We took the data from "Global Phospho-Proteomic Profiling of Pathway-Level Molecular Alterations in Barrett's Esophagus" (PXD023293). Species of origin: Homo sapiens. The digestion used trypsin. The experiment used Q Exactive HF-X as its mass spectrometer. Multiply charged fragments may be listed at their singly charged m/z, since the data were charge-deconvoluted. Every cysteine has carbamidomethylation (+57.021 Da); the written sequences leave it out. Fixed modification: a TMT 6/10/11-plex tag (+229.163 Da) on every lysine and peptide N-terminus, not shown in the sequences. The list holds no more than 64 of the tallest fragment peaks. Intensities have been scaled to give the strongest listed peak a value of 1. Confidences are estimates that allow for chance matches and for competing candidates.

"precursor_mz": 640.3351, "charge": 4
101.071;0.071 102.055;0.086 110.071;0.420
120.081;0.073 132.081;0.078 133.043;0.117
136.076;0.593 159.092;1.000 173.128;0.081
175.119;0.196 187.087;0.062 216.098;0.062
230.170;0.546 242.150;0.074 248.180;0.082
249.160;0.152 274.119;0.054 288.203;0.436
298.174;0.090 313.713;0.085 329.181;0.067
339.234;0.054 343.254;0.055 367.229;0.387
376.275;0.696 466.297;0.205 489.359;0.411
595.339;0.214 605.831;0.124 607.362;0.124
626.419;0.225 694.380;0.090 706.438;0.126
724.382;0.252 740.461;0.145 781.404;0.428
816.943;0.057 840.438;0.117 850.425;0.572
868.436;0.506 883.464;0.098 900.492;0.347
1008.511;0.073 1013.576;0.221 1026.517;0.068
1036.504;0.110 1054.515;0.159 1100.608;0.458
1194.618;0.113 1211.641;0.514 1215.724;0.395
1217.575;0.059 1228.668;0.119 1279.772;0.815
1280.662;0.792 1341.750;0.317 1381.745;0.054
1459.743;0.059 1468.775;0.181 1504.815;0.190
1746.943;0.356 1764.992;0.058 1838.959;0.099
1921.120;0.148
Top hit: HVEEGSWYIQSLCNHLK
Confidence: 99%
Mods: only the fixed ones
Formula: C109[13C]8H178N28[15N]2O32S
Theoretical neutral mass: 2557.3153 Da
Error: -1.6 ppm
Matched intensity: 68%
Bonds covered: 16 of 16
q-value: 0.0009
From protein: Caspase-10 (CASP10, Q92851)
Taxon: Homo sapiens
Measured neutral mass: 2557.311 Da
Order not shown by the fragments: none
Ion assignments:
| m/z | ion |
|---|---|
| 101.071 | imm. Q |
| 102.055 | imm. E |
| 110.071 | imm. H |
| 133.043 | imm. C(cam) |
| 136.076 | imm. Y |
| 159.092 | imm. W |
| 216.098 | internal-QS |
| 230.170 | intact tag |
| 242.150 | internal-IQ |
| 274.119 | internal-SW |
| 298.174 | b3^2 |
| 313.713 | y3^2 |
| 329.181 | internal-IQS |
| 339.234 | a1 |
| 367.229 | b1 |
| 376.275 | y1 |
| 466.297 | b2 |
| 489.359 | y2 |
| 595.339 | b3 |
| 605.831 | y8-18^2 |
| 626.419 | y3 |
| 724.382 | b4 |
| 740.461 | y4 |
| 781.404 | b5 |
| 840.438 | a6 |
| 850.425 | b6-18 |
| 868.436 | b6 |
| 883.464 | y5-17 |
| 900.492 | y5 |
| 1013.576 | y6 |
| 1026.517 | a7 |
| 1036.504 | b7-18 |
| 1054.515 | b7 |
| 1100.608 | y7 |
| 1211.641 | y8-17 |
| 1217.575 | b8 |
| 1228.668 | y8 |
| 1341.750 | y9 |
| 1504.815 | y10 |